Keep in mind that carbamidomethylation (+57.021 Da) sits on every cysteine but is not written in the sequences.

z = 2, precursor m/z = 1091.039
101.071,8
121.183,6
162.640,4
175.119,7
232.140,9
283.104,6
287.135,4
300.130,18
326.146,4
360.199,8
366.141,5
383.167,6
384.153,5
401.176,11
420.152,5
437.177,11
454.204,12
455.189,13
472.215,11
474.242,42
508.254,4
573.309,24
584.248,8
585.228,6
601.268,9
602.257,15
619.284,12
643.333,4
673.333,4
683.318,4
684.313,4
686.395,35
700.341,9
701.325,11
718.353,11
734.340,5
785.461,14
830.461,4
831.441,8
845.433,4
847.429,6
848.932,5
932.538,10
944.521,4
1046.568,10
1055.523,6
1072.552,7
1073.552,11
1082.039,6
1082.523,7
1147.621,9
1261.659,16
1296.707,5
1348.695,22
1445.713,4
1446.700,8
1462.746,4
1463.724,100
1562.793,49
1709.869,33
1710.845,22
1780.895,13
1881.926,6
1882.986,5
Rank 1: NGQTAFVN(deam)SNTNFVLVNQGR, probability 99%
Explained intensity: 77%; Backbone bonds with an ion: 17 of 19; Precursor neutral mass: 2180.063 Da
Assigned peaks:
1463.724,y13
1562.793,y14
474.242,y4
686.395,y6
1709.869,y15
573.309,y5
1348.695,y12
300.130,b3
1261.659,y11
602.257,b6-NH3
785.461,y7
1780.895,y16
455.189,b5-NH3
619.284,b6
454.204,b5-H2O
701.325,b7-NH3
472.215,b5
718.353,b7
401.176,b4
1046.568,y9
932.538,y8
601.268,b6-H2O
700.341,b7-H2O
1147.621,y10
232.140,y2
360.199,y3
101.071,Imm-Q
1446.700,y13-NH3
1082.523,p-NH3^2
175.119,y1
383.167,b4-H2O
283.104,b3-NH3
1082.039,p-H2O^2
384.153,b4-NH3
1445.713,y13-H2O
287.135,internal-GQT

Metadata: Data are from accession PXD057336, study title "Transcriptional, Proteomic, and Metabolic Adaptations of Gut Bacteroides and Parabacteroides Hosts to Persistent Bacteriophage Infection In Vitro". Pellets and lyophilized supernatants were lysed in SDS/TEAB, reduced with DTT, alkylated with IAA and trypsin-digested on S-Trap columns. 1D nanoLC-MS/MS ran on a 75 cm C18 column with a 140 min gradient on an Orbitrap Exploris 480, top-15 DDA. Digested with trypsin. The instrument was Orbitrap Exploris 480, and the fragmentation method was HCD.